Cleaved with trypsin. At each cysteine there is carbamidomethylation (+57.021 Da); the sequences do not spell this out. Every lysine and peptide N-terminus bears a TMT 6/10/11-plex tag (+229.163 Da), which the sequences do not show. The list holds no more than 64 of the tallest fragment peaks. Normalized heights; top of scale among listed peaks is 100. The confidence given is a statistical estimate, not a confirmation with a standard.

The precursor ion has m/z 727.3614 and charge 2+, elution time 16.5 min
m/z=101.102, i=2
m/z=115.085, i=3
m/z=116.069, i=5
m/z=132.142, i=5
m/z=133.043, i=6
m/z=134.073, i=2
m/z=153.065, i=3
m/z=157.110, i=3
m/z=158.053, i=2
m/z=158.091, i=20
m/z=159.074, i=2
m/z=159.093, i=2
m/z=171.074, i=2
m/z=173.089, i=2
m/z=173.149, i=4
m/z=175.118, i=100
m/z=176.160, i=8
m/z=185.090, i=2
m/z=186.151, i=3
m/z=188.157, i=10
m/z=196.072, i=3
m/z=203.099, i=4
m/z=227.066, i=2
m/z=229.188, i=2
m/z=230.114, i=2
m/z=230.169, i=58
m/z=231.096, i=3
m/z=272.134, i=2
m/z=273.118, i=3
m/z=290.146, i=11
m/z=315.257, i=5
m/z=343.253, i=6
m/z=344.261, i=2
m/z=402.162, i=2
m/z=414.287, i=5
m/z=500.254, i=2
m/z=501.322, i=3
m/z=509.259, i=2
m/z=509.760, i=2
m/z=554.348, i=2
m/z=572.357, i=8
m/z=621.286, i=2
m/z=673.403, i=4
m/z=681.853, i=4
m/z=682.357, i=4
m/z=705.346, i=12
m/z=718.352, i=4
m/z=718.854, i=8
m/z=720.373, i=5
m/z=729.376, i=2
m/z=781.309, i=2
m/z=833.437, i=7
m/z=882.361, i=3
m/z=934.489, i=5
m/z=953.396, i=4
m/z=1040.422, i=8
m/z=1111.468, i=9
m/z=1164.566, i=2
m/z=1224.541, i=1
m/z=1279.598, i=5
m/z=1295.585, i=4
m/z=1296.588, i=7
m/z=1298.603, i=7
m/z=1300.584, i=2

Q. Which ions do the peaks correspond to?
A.
175.118  y1
290.146  y2
621.286  y5
781.309  y6
882.361  y7
953.396  y8
1040.422  y9
1111.468  y10
343.253  b1
414.287  b2
501.322  b3
572.357  b4
673.403  b5
833.437  b6
934.489  b7
1164.566  b9
1279.598  b10
158.091  y1-NH3
272.134  y2-H2O
273.118  y2-NH3
402.162  y3-NH3
554.348  b4-H2O
315.257  a1
718.352  precursor-H2O²⁺
718.854  precursor-NH3²⁺
159.074  internal-AS
173.089  internal-AT
230.114  internal-ASA
231.096  internal-TE
133.043  imm C(cam)
230.169  whole tag
159.093  y1-NH3 M+1

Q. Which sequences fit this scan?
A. {"LASATCTTEDR": "99%"}

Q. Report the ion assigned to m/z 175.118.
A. The signal at m/z 175.118 is annotated y1: the last residue (R), charge 1+.

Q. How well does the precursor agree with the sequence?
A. We calculate m/z 727.3614, so the error is +0.1 ppm.

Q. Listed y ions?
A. y1, y2, y5, y6, y7, y8, y9 and y10.

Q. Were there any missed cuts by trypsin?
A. Count: 0.